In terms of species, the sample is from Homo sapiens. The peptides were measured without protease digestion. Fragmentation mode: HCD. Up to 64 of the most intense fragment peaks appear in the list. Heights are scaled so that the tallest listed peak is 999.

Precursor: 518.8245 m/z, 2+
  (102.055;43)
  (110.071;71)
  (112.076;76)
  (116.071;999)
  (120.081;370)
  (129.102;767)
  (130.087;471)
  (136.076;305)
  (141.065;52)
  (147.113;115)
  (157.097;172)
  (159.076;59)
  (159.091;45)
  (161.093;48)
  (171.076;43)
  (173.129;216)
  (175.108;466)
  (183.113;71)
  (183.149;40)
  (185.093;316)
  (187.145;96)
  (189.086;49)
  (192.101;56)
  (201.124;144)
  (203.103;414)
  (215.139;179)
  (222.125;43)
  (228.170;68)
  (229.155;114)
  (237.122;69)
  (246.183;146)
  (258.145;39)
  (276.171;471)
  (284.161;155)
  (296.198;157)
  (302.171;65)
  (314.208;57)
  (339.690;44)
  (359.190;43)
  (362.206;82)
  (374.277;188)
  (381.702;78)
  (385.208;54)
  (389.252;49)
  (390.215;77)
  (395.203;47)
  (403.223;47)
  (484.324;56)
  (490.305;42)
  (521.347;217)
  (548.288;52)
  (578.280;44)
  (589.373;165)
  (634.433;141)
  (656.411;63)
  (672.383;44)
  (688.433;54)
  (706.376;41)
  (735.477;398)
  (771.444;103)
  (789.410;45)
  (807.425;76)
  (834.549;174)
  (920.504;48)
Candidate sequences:
1) TTVTLFKVK [high, 99%]
PTMs: none
Chemical formula: C49H85N11O13
Calculated mass: 1035.6328 Da
Taxon: Homo sapiens
Stretches of unproven order: none
Marked peaks:
147.11 y1
246.18 y2
374.28 y3
521.35 y4
634.43 y5
735.48 y6
834.55 y7
203.10 b2
302.17 b3
403.22 b4
129.10 y1-H2O
130.09 y1-NH3
228.17 y2-H2O
229.16 y2-NH3
185.09 b2-H2O
284.16 b3-H2O
385.21 b4-H2O
175.11 a2
173.13 int. TV-CO
183.11 int. TV-H2O
187.15 int. TL-CO
201.12 int. TV
215.14 int. TL
276.17 int. FK
296.20 int. VTL-H2O
314.21 int. VTL
362.21 int. TLF
490.31 int. TLFK
120.08 Imm-F